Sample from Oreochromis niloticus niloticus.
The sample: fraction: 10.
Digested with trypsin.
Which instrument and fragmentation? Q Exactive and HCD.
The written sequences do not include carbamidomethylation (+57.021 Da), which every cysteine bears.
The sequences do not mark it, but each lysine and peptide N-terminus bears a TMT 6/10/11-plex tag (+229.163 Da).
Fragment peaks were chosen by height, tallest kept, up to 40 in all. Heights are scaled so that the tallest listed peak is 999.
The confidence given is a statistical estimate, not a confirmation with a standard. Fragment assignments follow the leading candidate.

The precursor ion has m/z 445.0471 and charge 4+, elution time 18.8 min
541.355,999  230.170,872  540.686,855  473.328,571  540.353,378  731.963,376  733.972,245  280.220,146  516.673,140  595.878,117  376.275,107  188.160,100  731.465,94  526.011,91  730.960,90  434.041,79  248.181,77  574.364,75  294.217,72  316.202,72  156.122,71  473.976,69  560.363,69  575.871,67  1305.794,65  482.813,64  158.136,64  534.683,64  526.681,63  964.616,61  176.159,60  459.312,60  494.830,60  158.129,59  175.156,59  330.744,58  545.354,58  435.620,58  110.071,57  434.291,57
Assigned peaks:
tag ion	230.170
y2	473.328
y7++	595.878
y1	376.275
b1++	294.217
y4++	459.312
y5++	494.830
y6++	545.354
b6+++	435.620
Match: KTTASKPK
Chance of being right: 99%
Molecular formula: C69[13C]16H149N15[15N]4O20